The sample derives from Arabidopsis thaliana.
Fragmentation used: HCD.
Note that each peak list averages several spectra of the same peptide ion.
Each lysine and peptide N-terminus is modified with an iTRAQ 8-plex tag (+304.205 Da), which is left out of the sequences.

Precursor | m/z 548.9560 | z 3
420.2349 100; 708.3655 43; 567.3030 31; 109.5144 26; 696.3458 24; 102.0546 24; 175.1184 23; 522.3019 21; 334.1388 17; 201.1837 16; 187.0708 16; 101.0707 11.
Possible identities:
#1 DFEQIGEFLSR - 99%
Modifications: only the fixed ones; Cleavages seen: 6 of 10; Stretches of unproven order: Q4-I5, G6-E7, F8-S10
Peak labels:
101.0707 → imm(Q)
102.0546 → imm(E)
175.1184 → y1
187.0708 → int GE
334.1388 → int GEF
420.2349 → b1
522.3019 → y4
567.3030 → b2
696.3458 → b3
708.3655 → y6